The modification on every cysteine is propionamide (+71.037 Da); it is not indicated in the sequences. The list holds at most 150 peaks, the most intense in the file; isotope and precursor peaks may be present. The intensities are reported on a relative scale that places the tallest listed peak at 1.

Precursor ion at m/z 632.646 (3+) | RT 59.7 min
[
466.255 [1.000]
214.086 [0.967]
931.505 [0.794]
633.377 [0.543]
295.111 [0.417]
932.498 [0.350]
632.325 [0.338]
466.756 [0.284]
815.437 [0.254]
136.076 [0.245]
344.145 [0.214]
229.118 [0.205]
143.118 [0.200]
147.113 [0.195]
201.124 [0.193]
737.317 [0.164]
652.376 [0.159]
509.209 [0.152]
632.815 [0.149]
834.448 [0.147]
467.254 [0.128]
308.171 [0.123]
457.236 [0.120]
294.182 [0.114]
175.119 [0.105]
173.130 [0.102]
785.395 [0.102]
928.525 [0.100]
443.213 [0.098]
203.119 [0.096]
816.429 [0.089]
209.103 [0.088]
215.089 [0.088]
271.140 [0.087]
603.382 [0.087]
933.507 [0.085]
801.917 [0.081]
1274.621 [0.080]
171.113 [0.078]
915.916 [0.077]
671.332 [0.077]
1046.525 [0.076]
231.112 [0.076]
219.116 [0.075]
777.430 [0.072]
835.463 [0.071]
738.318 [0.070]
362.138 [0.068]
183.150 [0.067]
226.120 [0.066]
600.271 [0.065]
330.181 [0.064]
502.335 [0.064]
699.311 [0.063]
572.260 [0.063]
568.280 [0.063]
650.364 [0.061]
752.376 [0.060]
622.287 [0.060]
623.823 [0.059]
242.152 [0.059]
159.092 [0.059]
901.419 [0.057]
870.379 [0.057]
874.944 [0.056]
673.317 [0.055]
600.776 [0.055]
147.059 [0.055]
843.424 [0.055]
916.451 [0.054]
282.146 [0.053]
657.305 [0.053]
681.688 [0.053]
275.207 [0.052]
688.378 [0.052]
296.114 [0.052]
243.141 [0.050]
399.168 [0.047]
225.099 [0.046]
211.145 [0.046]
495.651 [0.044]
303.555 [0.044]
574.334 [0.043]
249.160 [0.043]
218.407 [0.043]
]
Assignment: FM[Oxidation]VDIDLDPGCTLNKK - almost certain
Calculated monoisotopic mass: 1894.9169 Da | Matched intensity: 40% | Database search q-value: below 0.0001 | From protein: Threonine--tRNA ligase 1, cytoplasmic (TARS1, Q3ZBV8) | Location: 646-661 | Taxon: Bos taurus | Order not shown by the fragments: V3-D4, L13-N14
Fragment ions:
y1 147.113
y2 275.207
y4 502.335
y5 603.382
y6 777.430
y7 834.448
y8 931.505
y8^2 466.255
y9 1046.525
y15^2 874.944
b2 295.111
b4 509.209
b5 622.287
b6 737.317
y7-H2O 816.429
b2-CH4SO 231.112
b3-CH4SO 330.181
b6-CH4SO 673.317
internal-DID 344.145
internal-M[Oxidation]VD 362.138
internal-VDID 443.213
internal-PGCTLN 657.305
b2+i 296.114
y8^2+i 466.756
y8^2+2i 467.254
b6+i 738.318
Likely interfering peptide: VGNPWDSNVLYGPLHTK, charge 3, m/z 632.99; its peaks: b3 271.140, y6 652.376, y7 815.437, b8 870.379, y8 928.525

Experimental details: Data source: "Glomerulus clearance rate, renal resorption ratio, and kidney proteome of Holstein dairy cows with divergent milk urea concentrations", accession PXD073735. The biological source of the sample is Bos taurus. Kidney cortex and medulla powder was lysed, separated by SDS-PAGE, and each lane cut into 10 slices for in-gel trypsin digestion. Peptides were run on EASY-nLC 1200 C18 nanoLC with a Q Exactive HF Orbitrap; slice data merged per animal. Recorded for this sample: strain: German Holstein; material: kidney cortex and medulla; medium: total mixed ration, 15% crude protein. Digestion: trypsin. The instrument in this experiment was Q Exactive HF.